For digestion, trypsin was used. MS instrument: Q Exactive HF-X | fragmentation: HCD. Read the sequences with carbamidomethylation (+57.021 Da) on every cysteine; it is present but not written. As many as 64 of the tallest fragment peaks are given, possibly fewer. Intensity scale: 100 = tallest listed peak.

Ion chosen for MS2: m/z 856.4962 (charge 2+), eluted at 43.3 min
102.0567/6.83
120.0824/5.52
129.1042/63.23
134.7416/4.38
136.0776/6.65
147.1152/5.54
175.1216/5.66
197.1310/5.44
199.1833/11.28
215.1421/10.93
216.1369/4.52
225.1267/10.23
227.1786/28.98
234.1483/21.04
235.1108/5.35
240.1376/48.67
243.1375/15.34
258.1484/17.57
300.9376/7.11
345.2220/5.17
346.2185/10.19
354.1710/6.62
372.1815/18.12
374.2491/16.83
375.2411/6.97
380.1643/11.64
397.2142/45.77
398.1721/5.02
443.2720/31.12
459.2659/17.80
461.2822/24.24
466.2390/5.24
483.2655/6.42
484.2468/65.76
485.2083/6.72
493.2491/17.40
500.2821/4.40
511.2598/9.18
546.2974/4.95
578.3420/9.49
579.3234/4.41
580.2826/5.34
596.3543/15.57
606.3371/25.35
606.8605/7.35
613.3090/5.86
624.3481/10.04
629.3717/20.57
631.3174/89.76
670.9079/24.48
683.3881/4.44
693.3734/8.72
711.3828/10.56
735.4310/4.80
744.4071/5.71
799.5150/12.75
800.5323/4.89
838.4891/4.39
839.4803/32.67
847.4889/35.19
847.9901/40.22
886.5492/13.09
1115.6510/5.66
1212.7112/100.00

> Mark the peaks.
  102.0567 a1
  175.1216 y1
  215.1421 a2
  225.1267 b2-H2O
  243.1375 b2
  354.1710 b3-H2O
  372.1815 b3
  375.2411 y3
  500.2821 b4
  511.2598 internal-PTQSP
  579.3234 b5-H2O
  606.8605 y11++
  670.9079 y12++
  735.4310 y13++
  799.5150 y7
  847.4889 precursor-H2O++
  847.9901 precursor-NH3++
  886.5492 y8
  1115.6510 y10
  1212.7112 y11

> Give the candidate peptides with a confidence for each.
{"ELEKPTQSPTLILSR": "99%"}